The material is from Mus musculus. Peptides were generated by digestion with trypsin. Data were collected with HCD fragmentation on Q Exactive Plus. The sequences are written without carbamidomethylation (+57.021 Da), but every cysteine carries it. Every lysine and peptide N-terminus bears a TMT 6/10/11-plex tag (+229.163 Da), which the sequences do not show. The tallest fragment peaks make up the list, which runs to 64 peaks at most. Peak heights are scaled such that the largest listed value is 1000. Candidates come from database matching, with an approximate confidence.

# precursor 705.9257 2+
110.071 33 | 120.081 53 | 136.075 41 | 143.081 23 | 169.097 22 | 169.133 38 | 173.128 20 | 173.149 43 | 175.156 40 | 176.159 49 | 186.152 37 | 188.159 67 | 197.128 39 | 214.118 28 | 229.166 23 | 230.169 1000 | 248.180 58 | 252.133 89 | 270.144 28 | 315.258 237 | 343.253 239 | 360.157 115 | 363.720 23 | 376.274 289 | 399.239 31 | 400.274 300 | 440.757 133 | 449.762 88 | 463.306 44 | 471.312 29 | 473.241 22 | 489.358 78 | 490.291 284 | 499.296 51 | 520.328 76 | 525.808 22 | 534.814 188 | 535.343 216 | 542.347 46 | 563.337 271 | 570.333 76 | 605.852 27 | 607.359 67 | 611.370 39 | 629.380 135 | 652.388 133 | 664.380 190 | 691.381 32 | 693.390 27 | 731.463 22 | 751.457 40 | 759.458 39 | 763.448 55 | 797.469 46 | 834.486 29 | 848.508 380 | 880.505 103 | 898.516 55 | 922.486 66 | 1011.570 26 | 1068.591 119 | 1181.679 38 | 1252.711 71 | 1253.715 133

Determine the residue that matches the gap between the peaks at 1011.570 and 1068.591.
Taking the difference yields 57.021, in agreement with glycine (G), residue mass 57.021.

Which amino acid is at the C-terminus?
Lysine, written K.

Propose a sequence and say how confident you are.
IGYPVM(diox)IK
Assignment confidence: fairly confident, 90%
Also possible: none

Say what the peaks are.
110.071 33 ? | 120.081 53 ? | 136.075 41 imm Y | 143.081 23 ? | 169.097 22 ? | 169.133 38 ? | 173.128 20 ? | 173.149 43 ? | 175.156 40 ? | 176.159 49 ? | 186.152 37 ? | 188.159 67 ? | 197.128 39 ? | 214.118 28 ? | 229.166 23 ? | 230.169 1000 cleaved tag | 248.180 58 ? | 252.133 89 ? | 270.144 28 ? | 315.258 237 a(1) | 343.253 239 b(1) | 360.157 115 int PVM(diox) | 363.720 23 ? | 376.274 289 y(1) | 399.239 31 ? | 400.274 300 b(2) | 440.757 133 ? | 449.762 88 ? | 463.306 44 ? | 471.312 29 ? | 473.241 22 int PVM(diox)I | 489.358 78 y(2) | 490.291 284 ? | 499.296 51 ? | 520.328 76 ? | 525.808 22 ? | 534.814 188 ? | 535.343 216 a(3) | 542.347 46 ? | 563.337 271 b(3) | 570.333 76 ? | 605.852 27 ? | 607.359 67 ? | 611.370 39 ? | 629.380 135 ? | 652.388 133 y(3) | 664.380 190 ? | 691.381 32 ? | 693.390 27 ? | 731.463 22 a(5) | 751.457 40 y(4) | 759.458 39 b(5) | 763.448 55 ? | 797.469 46 ? | 834.486 29 ? | 848.508 380 y(5) | 880.505 103 ? | 898.516 55 ? | 922.486 66 b(6) | 1011.570 26 y(6) | 1068.591 119 y(7) | 1181.679 38 ? | 1252.711 71 ? | 1253.715 133 ?

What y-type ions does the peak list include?
y1, y2, y3, y4, y5, y6 and y7.

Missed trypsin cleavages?
None were missed.

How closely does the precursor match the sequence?
The theoretical value, m/z 705.9252, yields a relative error of +0.7 ppm.

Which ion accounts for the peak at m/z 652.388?
The ion at m/z 652.388 is y(3), corresponding to the last 3 residues (MIK), charge 1+.